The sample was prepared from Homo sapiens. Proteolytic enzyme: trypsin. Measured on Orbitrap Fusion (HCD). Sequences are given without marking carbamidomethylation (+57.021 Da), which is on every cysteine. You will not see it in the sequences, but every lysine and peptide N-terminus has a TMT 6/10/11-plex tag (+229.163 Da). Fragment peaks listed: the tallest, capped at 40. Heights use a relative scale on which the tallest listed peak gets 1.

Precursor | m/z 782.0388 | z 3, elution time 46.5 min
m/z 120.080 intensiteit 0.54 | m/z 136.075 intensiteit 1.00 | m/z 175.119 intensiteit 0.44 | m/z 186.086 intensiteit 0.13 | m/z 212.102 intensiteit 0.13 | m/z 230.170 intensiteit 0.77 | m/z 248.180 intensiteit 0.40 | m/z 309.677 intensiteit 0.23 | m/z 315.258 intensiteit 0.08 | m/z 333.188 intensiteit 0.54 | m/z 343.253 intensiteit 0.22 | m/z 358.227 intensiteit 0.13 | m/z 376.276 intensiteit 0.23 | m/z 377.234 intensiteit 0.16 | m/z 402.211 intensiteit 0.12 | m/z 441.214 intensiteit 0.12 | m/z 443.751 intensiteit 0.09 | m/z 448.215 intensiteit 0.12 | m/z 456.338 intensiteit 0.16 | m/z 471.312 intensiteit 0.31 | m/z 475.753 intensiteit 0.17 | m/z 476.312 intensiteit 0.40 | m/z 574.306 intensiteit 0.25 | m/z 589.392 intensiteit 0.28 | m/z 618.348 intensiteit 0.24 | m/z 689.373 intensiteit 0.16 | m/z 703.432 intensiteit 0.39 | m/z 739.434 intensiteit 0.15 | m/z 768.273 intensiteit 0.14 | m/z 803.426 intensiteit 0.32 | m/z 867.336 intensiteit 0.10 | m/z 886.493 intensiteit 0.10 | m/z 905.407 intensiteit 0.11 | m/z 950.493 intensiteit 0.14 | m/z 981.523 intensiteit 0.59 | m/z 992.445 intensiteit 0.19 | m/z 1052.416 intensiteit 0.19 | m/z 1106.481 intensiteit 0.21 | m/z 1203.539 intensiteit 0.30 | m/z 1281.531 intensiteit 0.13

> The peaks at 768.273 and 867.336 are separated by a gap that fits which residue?
With a residue mass of 99.068, valine (V) matches the gap of 99.063.

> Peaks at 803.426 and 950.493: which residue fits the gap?
Observed difference: 147.067. Matching residue: phenylalanine (F). Residue mass: 147.068.

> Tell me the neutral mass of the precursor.
Applying (m/z − 1.00728) × 3 yields 2343.095 Da.

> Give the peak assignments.
120.080 is imm. F; 175.119 is y1; 230.170 is cleaved tag; 333.188 is y3; 358.227 is b2; 448.215 is y4; 471.312 is b3; 618.348 is b4; 768.273 is y6; 803.426 is b6; 867.336 is y7; 886.493 is b7-CH4SO; 950.493 is b7; 1052.416 is y9; 1281.531 is y11

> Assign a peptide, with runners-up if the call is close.
GALM[+15.9949]ANFLTQGQVCCN[+0.9840]GTR
Match confidence: 99%
Runners-up: none found

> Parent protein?
4-trimethylaminobutyraldehyde dehydrogenase (ALDH9A1, P49189), residues 275 to 293.

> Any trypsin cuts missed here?
Zero.